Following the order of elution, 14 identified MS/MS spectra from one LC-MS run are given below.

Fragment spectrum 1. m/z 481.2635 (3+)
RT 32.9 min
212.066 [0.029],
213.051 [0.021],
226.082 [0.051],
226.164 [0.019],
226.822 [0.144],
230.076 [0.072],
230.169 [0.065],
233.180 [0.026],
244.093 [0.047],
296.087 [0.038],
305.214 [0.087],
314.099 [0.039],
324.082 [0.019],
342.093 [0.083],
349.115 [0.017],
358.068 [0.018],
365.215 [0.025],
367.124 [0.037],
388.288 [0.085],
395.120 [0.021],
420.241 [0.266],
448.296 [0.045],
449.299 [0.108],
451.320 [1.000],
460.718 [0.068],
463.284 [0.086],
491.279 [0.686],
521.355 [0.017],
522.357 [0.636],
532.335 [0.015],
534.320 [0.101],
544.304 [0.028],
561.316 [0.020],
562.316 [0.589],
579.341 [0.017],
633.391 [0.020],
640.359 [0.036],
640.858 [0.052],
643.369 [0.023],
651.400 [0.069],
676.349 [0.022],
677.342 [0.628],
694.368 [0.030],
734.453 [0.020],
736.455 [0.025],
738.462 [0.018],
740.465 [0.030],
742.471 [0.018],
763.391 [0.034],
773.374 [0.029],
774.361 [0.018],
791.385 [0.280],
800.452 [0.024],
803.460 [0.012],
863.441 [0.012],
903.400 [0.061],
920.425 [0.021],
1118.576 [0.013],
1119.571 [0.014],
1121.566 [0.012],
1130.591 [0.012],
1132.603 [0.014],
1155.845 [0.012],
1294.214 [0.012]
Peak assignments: [(451.320, "y1 +K(+304.21)"), (226.164, "y1²⁺"), (522.357, "y2 +A"), (651.400, "y3 +E"), (420.241, "b1 +(+304.21)-D"), (491.279, "b2 +A"), (562.316, "b3 +A"), (677.342, "b4 +D"), (791.385, "b5 +N"), (920.425, "b6 +E"), (633.391, "y3-H2O"), (863.441, "y5-NH3"), (544.304, "b3-H2O"), (773.374, "b5-H2O"), (774.361, "b5-NH3"), (903.400, "b6-NH3"), (463.284, "a2"), (534.320, "a3"), (763.391, "a5"), (226.082, "internal-NE-H2O"), (230.076, "internal-DN"), (244.093, "internal-NE"), (305.214, "intact tag")]
Match: (+304.21)-DAADNEAK(+304.21)
Confidence: very high, 99%
Formula: C48[13C]14H102N12[15N]4O22 | Observed mass: 1440.769 Da

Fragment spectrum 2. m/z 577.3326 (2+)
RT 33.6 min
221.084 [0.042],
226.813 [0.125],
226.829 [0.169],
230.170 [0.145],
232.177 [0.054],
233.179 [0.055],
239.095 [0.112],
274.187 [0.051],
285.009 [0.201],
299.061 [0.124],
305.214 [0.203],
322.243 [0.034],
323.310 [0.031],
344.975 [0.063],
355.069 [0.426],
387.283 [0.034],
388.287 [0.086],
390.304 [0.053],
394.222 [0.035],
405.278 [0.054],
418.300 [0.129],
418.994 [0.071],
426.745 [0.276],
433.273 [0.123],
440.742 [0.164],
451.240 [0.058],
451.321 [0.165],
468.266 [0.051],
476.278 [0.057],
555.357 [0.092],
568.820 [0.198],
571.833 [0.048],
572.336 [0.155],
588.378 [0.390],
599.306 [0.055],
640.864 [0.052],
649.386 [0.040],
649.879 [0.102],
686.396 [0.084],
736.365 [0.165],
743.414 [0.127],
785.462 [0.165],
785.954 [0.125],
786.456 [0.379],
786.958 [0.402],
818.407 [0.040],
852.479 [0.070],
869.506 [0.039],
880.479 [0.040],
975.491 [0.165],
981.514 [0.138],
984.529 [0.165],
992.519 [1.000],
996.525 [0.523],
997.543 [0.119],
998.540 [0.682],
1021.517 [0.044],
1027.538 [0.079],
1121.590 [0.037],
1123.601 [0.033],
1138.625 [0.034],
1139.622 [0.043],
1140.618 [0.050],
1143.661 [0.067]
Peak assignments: [(274.187, "y2 +VR"), (468.266, "y4 +GH"), (599.306, "y5 +M"), (736.365, "y6 +H"), (418.300, "b1 +(+304.21)-L"), (555.357, "b2 +H"), (686.396, "b3 +M"), (743.414, "b4 +G"), (880.479, "b5 +H"), (440.742, "b5²⁺"), (394.222, "y3-NH3"), (451.240, "y4-NH3"), (390.304, "a1"), (852.479, "a5"), (568.820, "parent-NH3²⁺"), (305.214, "intact tag")]
Match: (+304.21)-LHMGHVR
Confidence: high, 90%
Formula: C44[13C]7H85N15[15N]2O11S | Observed mass: 1152.651 Da

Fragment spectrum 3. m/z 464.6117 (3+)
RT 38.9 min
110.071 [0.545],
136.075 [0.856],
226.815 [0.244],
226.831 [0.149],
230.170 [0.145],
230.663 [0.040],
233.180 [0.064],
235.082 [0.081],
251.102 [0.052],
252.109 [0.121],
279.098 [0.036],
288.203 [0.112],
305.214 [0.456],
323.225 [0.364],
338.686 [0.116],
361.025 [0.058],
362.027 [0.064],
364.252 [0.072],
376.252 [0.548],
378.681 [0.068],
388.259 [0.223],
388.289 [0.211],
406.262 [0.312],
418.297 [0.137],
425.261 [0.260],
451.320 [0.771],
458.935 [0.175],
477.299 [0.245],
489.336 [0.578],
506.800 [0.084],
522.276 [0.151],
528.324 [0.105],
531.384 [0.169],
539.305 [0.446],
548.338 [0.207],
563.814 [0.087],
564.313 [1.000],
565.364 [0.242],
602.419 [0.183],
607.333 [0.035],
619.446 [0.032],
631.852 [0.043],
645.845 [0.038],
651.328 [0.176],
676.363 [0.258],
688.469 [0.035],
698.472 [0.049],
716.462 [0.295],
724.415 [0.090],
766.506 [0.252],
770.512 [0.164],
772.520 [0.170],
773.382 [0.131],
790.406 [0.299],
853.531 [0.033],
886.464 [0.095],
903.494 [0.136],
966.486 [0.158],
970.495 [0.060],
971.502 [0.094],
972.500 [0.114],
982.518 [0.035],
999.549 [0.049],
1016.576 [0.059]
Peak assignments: [(288.203, "y2 +LR"), (425.261, "y3 +H"), (539.305, "y4 +N"), (676.363, "y5 +H"), (338.686, "y5²⁺"), (790.406, "y6 +N"), (903.494, "y7 +L"), (1016.576, "y8 +L"), (376.252, "b1 +(+304.21)-A"), (489.336, "b2 +L"), (602.419, "b3 +L"), (716.462, "b4 +N"), (522.276, "y4-NH3"), (773.382, "y6-NH3"), (886.464, "y7-NH3"), (999.549, "y8-NH3"), (688.469, "a4"), (458.935, "parent-NH3³⁺"), (110.071, "Imm-H"), (305.214, "intact tag")]
Match: (+304.21)-ALLNHNHLR
Confidence: very high, 99%
Formula: C55[13C]7H103N19[15N]2O15 | Observed mass: 1390.813 Da

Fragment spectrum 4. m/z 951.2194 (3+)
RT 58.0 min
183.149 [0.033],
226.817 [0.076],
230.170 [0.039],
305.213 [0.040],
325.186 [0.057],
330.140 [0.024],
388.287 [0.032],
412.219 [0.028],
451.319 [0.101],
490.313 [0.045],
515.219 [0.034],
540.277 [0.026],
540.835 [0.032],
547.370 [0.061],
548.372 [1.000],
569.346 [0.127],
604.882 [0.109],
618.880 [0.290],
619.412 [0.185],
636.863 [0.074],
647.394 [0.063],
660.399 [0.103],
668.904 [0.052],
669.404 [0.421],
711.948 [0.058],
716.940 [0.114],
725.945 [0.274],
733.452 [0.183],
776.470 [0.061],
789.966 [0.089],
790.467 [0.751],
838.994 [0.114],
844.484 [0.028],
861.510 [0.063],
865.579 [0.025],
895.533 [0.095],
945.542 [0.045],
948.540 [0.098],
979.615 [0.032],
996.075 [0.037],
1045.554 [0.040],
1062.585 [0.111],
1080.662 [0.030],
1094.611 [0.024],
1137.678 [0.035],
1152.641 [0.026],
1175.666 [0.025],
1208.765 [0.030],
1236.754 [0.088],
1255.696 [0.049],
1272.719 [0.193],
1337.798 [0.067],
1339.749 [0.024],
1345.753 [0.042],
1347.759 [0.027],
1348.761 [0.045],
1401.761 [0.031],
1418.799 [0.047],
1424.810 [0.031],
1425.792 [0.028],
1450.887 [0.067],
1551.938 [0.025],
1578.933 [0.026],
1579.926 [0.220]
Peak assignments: [(451.319, "y1 +K(+304.21)"), (548.372, "y2 +P"), (619.412, "y3 +A"), (733.452, "y4 +N"), (861.510, "y5 +Q"), (948.540, "y6 +S"), (1062.585, "y7 +N"), (1175.666, "y8 +I"), (1272.719, "y9 +P"), (636.863, "y9²⁺"), (1401.761, "y10 +E"), (865.579, "b3 +(+304.21)-GK(+304.21)A"), (979.615, "b4 +N"), (490.313, "b4²⁺"), (1080.662, "b5 +T"), (540.835, "b5²⁺"), (1137.678, "b6 +G"), (569.346, "b6²⁺"), (1236.754, "b7 +V"), (618.880, "b7²⁺"), (1337.798, "b8 +T"), (669.404, "b8²⁺"), (1450.887, "b9 +L"), (725.945, "b9²⁺"), (1579.926, "b10 +E"), (790.467, "b10²⁺"), (838.994, "b11²⁺ +P"), (895.533, "b12²⁺ +I"), (996.075, "b14²⁺ +NS"), (1152.641, "b17²⁺ +QNA"), (844.484, "y5-NH3"), (1045.554, "y7-NH3"), (1255.696, "y9-NH3"), (660.399, "b8-H2O²⁺"), (716.940, "b9-H2O²⁺"), (1208.765, "a7"), (1551.938, "a10"), (945.542, "parent-NH3³⁺"), (325.186, "internal-PIN"), (330.140, "internal-NSQ"), (412.219, "internal-PINS"), (540.277, "internal-PINSQ"), (305.213, "intact tag")]
Match: (+304.21)-GK(+304.21)ANTGVTLEPINSQNAPK(+304.21)
Confidence: very high, 99%
Formula: C106[13C]21H214N28[15N]6O38 | Observed mass: 2850.636 Da

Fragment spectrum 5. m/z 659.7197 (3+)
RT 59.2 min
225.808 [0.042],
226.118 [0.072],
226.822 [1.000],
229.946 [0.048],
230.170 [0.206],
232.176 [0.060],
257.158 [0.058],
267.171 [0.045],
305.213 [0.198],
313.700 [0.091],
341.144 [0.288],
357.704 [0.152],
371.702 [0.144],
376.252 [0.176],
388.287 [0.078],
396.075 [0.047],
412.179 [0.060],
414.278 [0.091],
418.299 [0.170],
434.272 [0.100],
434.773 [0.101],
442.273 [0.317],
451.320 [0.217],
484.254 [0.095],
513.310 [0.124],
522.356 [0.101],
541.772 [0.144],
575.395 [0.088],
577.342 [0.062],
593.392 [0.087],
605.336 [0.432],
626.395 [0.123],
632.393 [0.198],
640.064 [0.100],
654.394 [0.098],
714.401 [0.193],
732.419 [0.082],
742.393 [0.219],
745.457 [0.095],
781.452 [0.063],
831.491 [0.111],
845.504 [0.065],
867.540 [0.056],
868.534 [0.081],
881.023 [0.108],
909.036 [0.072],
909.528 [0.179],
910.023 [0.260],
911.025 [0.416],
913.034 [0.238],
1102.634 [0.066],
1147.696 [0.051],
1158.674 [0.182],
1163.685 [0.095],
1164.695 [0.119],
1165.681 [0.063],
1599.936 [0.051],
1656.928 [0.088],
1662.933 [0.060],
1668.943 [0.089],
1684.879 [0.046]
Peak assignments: [(451.320, "y1 +K(+304.21)"), (522.356, "y2 +A"), (593.392, "y3 +A"), (442.273, "b1 +(+304.21)-H"), (513.310, "b2 +A"), (257.158, "b2²⁺"), (626.395, "b3 +L"), (313.700, "b3²⁺"), (867.540, "b5 +LQ"), (434.272, "b5²⁺"), (414.278, "a1"), (305.213, "intact tag"), (434.773, "b5²⁺ isotope")]
Match: (+304.21)-HALLQIQEM(+15.99)AAK(+304.21)
Confidence: very high, 99%
Formula: C75[13C]14H151N19[15N]4O24S | Observed mass: 1976.137 Da

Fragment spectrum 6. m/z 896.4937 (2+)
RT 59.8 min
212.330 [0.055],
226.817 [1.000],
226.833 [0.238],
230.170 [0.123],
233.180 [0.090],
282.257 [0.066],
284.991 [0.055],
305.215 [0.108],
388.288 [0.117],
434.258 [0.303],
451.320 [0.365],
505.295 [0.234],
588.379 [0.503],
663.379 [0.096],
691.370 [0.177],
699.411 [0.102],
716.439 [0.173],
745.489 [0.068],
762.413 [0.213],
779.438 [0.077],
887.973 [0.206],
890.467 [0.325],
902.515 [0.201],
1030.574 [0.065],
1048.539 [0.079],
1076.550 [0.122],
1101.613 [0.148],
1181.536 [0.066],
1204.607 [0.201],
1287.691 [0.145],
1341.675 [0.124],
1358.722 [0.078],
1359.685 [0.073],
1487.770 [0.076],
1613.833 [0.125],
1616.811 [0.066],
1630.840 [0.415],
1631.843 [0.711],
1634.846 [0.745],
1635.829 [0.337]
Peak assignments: [(451.320, "y1 +K(+304.21)"), (588.379, "y2 +H"), (716.439, "y3 +Q"), (902.515, "y4 +W"), (1030.574, "y5 +Q"), (1101.613, "y6 +A"), (1287.691, "y7 +W"), (1358.722, "y8 +A"), (434.258, "b1 +(+304.21)-E"), (505.295, "b2 +A"), (691.370, "b3 +W"), (762.413, "b4 +A"), (890.467, "b5 +Q"), (1076.550, "b6 +W"), (1204.607, "b7 +Q"), (1341.675, "b8 +H"), (699.411, "y3-NH3"), (663.379, "a3"), (887.973, "parent-NH3²⁺"), (305.215, "intact tag")]
Match: (+304.21)-EAWAQWQHK(+304.21)
Confidence: very high, 99%
Formula: C71[13C]14H124N18[15N]4O20 | Observed mass: 1790.973 Da

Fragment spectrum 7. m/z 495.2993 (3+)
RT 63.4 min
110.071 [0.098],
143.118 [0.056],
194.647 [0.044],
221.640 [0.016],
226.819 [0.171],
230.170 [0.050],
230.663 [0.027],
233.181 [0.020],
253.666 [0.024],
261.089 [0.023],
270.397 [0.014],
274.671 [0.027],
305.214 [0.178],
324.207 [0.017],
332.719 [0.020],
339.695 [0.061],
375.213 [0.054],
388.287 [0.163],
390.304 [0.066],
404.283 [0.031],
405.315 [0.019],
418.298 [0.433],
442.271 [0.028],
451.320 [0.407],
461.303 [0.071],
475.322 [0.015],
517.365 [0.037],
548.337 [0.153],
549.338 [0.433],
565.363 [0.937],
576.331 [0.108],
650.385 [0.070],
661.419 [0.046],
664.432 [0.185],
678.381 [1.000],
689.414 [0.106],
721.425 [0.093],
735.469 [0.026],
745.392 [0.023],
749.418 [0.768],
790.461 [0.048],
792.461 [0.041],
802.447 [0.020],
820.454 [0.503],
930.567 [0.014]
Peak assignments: [(451.320, "y1 +K(+304.21)"), (565.363, "y2 +N"), (664.432, "y3 +V"), (332.719, "y3²⁺"), (735.469, "y4 +A"), (418.298, "b1 +(+304.21)-L"), (549.338, "b2 +M"), (678.381, "b3 +E"), (749.418, "b4 +A"), (820.454, "b5 +A"), (548.337, "y2-NH3"), (274.671, "y2-NH3²⁺"), (324.207, "y3-NH3²⁺"), (802.447, "b5-H2O"), (390.304, "a1"), (650.385, "a3"), (721.425, "a4"), (792.461, "a5"), (261.089, "internal-ME"), (305.214, "intact tag")]
Match: (+304.21)-LMEAAVNK(+304.21)
Confidence: very high, 99%
Formula: C53[13C]14H116N12[15N]4O18S | Observed mass: 1482.876 Da

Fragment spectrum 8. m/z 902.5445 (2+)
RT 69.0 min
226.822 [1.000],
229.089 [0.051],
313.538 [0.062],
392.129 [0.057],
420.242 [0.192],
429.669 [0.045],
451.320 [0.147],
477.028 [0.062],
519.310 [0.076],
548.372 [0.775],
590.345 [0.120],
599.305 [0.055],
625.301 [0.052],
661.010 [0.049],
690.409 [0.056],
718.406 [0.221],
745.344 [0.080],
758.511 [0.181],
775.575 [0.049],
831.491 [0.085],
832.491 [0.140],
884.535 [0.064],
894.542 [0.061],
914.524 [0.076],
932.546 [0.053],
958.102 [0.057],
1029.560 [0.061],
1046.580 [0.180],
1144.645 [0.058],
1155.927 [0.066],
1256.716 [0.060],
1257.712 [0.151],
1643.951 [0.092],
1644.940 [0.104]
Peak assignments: [(451.320, "y1 +K(+304.21)"), (548.372, "y2 +P"), (758.511, "y4 +PL"), (420.242, "b1 +(+304.21)-D"), (519.310, "b2 +V"), (590.345, "b3 +A"), (718.406, "b4 +Q"), (831.491, "b5 +L"), (932.546, "b6 +T"), (1046.580, "b7 +N"), (1256.716, "b9 +PL"), (914.524, "b6-H2O"), (1029.560, "b7-NH3"), (690.409, "a4")]
Match: (+304.21)-DVAQLTNPLPK(+304.21)
Confidence: very high, 99%
Formula: C69[13C]14H140N16[15N]4O23 | Observed mass: 1803.074 Da

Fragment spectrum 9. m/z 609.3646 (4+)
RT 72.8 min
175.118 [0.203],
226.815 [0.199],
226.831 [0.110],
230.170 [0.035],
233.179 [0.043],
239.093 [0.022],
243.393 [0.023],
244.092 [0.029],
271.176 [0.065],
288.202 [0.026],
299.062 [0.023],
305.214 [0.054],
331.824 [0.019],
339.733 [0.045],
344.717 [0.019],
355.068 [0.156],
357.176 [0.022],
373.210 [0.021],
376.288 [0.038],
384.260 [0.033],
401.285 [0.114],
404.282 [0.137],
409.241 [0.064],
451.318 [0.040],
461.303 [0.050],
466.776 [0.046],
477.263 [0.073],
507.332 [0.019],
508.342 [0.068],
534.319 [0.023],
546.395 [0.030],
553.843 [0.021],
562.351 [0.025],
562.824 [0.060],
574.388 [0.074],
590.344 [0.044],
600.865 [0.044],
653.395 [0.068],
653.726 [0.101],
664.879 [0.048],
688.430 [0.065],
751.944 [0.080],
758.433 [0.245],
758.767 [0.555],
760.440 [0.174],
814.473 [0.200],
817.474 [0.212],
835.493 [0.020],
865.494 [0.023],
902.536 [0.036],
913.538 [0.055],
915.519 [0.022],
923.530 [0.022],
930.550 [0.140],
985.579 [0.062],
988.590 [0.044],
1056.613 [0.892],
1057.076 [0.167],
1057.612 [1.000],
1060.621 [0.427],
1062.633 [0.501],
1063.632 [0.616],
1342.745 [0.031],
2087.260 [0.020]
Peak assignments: [(175.118, "y1 +R"), (339.733, "y3²⁺ +AK(+304.21)"), (553.843, "y7²⁺"), (751.944, "y11²⁺"), (653.395, "y15³⁺"), (477.263, "b2 +(+304.21)-GD"), (590.344, "b3 +L"), (466.776, "b6²⁺ +VSR"), (664.879, "b10²⁺"), (814.473, "b13²⁺ +VLS"), (758.433, "b5-H2O"), (915.519, "b6-NH3"), (562.351, "a3"), (305.214, "intact tag"), (653.726, "y15³⁺ isotope")]
Match: (+304.21)-GDLVSRPIGEVLSEAK(+304.21)R
Confidence: high, 90%
Formula: C94[13C]14H186N26[15N]4O32 | Observed mass: 2433.429 Da
Looks chimeric with: (+304.21)-VGINELLR (2+), giving y2 288.202, y3 401.285, b2 461.303, b3 574.388, b4 688.430, b5 817.474, b6 930.550

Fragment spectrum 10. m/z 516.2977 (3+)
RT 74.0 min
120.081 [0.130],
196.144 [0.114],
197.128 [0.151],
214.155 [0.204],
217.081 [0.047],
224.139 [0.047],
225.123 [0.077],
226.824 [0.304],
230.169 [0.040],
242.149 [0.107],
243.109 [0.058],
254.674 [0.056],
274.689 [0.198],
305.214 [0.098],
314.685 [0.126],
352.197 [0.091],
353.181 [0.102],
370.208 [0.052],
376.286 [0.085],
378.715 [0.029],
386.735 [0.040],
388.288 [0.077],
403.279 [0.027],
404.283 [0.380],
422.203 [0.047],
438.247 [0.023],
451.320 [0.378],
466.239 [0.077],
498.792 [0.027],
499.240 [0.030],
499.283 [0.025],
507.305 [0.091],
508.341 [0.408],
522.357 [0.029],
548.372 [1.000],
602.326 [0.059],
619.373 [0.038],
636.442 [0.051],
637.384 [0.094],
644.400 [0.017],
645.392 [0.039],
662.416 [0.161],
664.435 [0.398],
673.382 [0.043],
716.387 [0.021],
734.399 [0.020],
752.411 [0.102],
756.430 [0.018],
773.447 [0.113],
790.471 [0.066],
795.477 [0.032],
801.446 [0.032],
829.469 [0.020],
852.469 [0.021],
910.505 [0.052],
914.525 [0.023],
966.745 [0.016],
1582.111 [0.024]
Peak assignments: [(451.320, "y1 +K(+304.21)"), (508.341, "y2 +G"), (254.674, "y2²⁺"), (637.384, "y3 +E"), (752.411, "y4 +D"), (404.283, "b1 +(+304.21)-V"), (664.435, "b3 +IF"), (795.477, "b4 +M"), (910.505, "b5 +D"), (619.373, "y3-H2O"), (734.399, "y4-H2O"), (376.286, "a1"), (636.442, "a3"), (120.081, "Imm-F"), (305.214, "intact tag")]
Match: (+304.21)-VIFMDEGK(+304.21)
Confidence: very high, 99%
Formula: C58[13C]14H117N11[15N]4O19S | Observed mass: 1545.871 Da

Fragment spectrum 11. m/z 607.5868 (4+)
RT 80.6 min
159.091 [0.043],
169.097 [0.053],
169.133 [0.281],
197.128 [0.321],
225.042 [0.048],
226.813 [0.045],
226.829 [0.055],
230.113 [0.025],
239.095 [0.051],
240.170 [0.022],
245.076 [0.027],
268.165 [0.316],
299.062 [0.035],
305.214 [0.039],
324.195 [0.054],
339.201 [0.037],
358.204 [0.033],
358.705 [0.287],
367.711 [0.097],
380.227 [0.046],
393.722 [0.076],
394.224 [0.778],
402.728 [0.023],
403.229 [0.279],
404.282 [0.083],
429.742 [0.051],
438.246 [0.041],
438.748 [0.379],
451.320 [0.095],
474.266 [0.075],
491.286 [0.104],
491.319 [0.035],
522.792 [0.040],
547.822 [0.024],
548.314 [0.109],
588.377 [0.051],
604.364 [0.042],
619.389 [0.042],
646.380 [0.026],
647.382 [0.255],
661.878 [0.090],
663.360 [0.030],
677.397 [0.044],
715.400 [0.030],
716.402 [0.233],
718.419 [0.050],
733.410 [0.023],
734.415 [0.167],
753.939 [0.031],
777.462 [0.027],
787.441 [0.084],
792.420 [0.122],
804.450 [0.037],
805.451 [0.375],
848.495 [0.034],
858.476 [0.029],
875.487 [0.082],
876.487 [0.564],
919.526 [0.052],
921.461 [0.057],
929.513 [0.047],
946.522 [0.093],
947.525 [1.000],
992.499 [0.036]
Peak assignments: [(451.320, "y1 +K(+304.21)"), (588.377, "y2 +H"), (547.822, "y6²⁺"), (604.364, "y7²⁺ +L"), (661.878, "y8²⁺ +D"), (718.419, "y9²⁺ +L"), (753.939, "y10²⁺ +A"), (404.282, "b1 +(+304.21)-V"), (491.319, "b2 +S"), (677.397, "b3 +W"), (792.420, "b4 +D"), (921.461, "b5 +E"), (992.499, "b6 +A"), (159.091, "Imm-W"), (305.214, "intact tag")]
Match: (+304.21)-VSWDEALDLIHQQHK(+304.21)
Confidence: high, 90%
Formula: C97[13C]14H173N25[15N]4O31 | Observed mass: 2426.318 Da

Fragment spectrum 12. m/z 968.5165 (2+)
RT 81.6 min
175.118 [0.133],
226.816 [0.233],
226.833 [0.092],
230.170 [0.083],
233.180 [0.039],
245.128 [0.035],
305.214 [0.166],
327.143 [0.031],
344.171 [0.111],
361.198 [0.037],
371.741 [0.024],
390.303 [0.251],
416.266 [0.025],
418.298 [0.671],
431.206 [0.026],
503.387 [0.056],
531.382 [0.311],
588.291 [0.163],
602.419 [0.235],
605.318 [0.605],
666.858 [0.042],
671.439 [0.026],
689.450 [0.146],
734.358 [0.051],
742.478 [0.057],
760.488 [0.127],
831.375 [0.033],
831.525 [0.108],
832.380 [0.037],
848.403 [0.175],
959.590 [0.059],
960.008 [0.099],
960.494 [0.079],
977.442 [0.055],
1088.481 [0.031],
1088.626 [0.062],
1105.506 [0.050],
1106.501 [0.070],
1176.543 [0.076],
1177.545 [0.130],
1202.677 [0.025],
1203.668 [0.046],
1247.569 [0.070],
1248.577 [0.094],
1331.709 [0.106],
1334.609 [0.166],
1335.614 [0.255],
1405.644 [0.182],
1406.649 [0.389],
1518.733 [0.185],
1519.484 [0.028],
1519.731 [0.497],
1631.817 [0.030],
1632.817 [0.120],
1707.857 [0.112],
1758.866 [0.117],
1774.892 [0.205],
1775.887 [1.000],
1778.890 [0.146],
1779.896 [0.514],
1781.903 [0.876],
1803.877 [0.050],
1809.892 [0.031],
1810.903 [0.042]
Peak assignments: [(175.118, "y1 +R"), (361.198, "y2 +W"), (605.318, "y4 +PF"), (734.358, "y5 +E"), (848.403, "y6 +N"), (977.442, "y7 +E"), (1105.506, "y8 +Q"), (1176.543, "y9 +A"), (1247.569, "y10 +A"), (1334.609, "y11 +S"), (1405.644, "y12 +A"), (1518.733, "y13 +L"), (418.298, "b1 +(+304.21)-L"), (531.382, "b2 +L"), (602.419, "b3 +A"), (689.450, "b4 +S"), (760.488, "b5 +A"), (831.525, "b6 +A"), (959.590, "b7 +Q"), (1088.626, "b8 +E"), (1202.677, "b9 +N"), (1331.709, "b10 +E"), (344.171, "y2-NH3"), (588.291, "y4-NH3"), (831.375, "y6-NH3"), (1088.481, "y8-NH3"), (671.439, "b4-H2O"), (742.478, "b5-H2O"), (390.303, "a1"), (503.387, "a2"), (960.008, "parent-NH3²⁺"), (245.128, "internal-PF"), (431.206, "internal-PFW"), (305.214, "intact tag"), (1248.577, "y10 isotope"), (1335.614, "y11 isotope")]
Match: (+304.21)-LLASAAQENEPFWR
Confidence: very high, 99%
Formula: C82[13C]7H135N21[15N]2O25 | Observed mass: 1935.018 Da

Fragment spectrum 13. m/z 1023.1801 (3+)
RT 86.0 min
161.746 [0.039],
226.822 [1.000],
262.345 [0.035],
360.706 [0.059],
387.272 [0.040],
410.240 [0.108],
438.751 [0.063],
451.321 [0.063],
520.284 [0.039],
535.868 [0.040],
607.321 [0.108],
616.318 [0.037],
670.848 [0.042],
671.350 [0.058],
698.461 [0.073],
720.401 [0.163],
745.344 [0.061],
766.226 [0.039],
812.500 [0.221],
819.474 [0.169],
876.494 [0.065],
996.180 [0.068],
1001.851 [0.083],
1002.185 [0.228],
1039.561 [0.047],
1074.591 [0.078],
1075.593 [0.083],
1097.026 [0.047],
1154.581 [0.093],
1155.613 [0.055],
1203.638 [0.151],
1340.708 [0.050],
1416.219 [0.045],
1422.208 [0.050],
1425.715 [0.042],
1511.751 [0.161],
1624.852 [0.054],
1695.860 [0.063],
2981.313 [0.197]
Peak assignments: [(387.272, "y3 +VLR"), (698.461, "y6 +PLT"), (812.500, "y7 +N"), (1074.591, "y9 +FD"), (1203.638, "y10 +E"), (1340.708, "y11 +H"), (670.848, "y11²⁺"), (1511.751, "y13 +GN"), (1624.852, "y14 +I"), (1695.860, "y15 +A"), (607.321, "b3 +(+304.21)-GMN"), (720.401, "b4 +L"), (819.474, "b5 +V"), (876.494, "b6 +G"), (1039.561, "b7 +Y"), (1154.581, "b8 +D"), (1001.851, "parent-CH4SO³⁺"), (671.350, "y11²⁺ isotope"), (1002.185, "parent-CH4SO³⁺ isotope"), (1075.593, "y9 isotope")]
Match: (+304.21)-GMNLVGYDAM(+15.99)AIGNHEFDNPLTVLR
Confidence: very high, 99%
Formula: C128[13C]7H212N34[15N]2O41S2 | Observed mass: 3066.518 Da

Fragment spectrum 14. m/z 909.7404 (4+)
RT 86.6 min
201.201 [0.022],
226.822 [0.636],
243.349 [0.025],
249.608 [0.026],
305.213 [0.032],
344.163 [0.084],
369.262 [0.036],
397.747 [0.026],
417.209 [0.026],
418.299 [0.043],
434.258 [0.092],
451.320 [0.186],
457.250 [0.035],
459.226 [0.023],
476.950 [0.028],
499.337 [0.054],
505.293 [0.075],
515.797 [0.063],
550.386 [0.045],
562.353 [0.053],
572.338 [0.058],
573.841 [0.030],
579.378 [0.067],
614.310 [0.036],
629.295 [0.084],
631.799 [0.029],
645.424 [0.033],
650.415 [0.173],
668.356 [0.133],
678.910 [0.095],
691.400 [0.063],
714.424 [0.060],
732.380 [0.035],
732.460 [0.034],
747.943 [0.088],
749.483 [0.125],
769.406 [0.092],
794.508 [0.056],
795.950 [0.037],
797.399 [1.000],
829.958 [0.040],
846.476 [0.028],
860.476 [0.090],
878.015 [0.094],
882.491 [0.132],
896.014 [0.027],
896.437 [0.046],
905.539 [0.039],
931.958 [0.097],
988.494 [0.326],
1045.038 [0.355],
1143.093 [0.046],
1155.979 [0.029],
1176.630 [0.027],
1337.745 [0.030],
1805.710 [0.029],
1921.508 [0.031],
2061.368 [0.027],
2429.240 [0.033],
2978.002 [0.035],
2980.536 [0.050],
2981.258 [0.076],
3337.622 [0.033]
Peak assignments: [(451.320, "y1 +K(+304.21)"), (579.378, "y2 +Q"), (650.415, "y3 +A"), (749.483, "y4 +V"), (434.258, "b1 +(+304.21)-E"), (896.437, "b15²⁺"), (931.958, "b16²⁺ +A"), (988.494, "b17²⁺ +I"), (1045.038, "b18²⁺ +I"), (1143.093, "b20²⁺ +PV"), (562.353, "y2-NH3"), (732.460, "y4-NH3"), (344.163, "internal-PVM(+15.99)"), (457.250, "internal-IPVM(+15.99)"), (629.295, "internal-PVM(+15.99)LGD"), (305.213, "intact tag")]
Match: (+304.21)-EQMSAAGFTLAGADHAIIPVM(+15.99)LGDAVVAQK(+304.21)
Confidence: high, 90%
Formula: C148[13C]14H265N37[15N]4O48S2 | Observed mass: 3634.932 Da

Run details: Proteins were digested with trypsin. Instrument | Orbitrap Fusion Lumos.